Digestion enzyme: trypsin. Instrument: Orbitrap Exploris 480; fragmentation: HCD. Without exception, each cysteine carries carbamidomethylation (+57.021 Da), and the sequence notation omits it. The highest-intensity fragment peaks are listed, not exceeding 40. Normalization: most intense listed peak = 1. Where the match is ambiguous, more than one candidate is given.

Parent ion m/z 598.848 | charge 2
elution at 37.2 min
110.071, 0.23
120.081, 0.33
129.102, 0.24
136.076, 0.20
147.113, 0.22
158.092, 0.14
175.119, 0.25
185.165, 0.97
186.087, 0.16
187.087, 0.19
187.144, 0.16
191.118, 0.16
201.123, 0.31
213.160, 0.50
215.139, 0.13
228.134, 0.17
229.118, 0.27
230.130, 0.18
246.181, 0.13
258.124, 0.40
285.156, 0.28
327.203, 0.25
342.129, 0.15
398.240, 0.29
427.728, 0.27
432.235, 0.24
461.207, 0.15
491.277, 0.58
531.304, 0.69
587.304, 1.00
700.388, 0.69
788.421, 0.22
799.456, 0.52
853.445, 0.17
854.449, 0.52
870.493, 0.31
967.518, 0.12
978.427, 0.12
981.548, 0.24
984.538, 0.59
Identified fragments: y1-H2O at 129.102; y1 at 147.113; NA-CO internal at 158.092; a2 at 185.165; NA internal at 186.087; b2 at 213.160; LN internal at 228.134; y2 at 246.181; NAV internal at 285.156; b3 at 327.203; PED internal at 342.129; b4 at 398.240; y5 at 587.304; y6 at 700.388; y7 at 799.456; y8 at 870.493; y9-NH3 at 967.518; y9 at 984.538
Possible peptides: {"VLNAVLPEDVK": "99%"}
Modifications: none
Molecular formula: C54H93N13O17
Monoisotopic mass: 1195.6812 Da
Intensity explained: 53%
Precursor neutral mass: 1195.681 Da
Order not fixed by the main ion series: V1-L2, P7-D9